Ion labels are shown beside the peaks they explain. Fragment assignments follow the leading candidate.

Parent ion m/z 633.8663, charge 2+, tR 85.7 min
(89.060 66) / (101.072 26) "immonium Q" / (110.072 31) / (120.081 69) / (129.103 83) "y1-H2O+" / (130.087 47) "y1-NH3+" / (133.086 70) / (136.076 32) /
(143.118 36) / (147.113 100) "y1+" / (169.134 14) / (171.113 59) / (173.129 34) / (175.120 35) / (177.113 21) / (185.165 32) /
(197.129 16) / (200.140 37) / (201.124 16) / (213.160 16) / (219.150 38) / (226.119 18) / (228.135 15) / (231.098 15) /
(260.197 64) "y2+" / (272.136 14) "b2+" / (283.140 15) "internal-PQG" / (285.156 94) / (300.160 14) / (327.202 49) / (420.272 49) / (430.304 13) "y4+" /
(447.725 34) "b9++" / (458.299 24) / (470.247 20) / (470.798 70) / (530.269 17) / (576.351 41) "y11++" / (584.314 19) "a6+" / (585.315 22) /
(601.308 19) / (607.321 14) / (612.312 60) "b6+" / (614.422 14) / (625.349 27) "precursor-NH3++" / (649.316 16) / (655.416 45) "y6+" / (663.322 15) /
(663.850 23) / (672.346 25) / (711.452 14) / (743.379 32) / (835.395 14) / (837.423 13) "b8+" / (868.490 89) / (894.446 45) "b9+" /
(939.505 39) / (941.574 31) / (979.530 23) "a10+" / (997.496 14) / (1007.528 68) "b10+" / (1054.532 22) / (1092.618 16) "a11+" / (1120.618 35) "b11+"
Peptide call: DRGPSVPQGLLK
Estimated confidence: 99%
Alternative assignments: none
Mods: none | Chemical formula: C55H95N17O17 | Monoisotopic mass: 1265.7092 Da | Share of listed intensity explained: 36% | From protein: Leucine-rich repeat-containing protein 40 (Lrrc40, Q9CRC8) | Residues: 22-33 | Precursor neutral mass: 1265.718 Da
Looks chimeric with: LVDPVAAAGGPGSR [z=2] - y1+ 175.120, b2+ 213.160, y6+ 530.269, y7+ 601.308, y8+ 672.346, y9+ 743.379, y11+ 939.505, y12+ 1054.532

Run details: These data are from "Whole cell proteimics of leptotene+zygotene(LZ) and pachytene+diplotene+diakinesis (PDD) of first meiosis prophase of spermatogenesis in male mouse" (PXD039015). Organism of origin: Mus musculus. Proteolysis: trypsin. Instrument: Q Exactive Plus (fragmentation by HCD).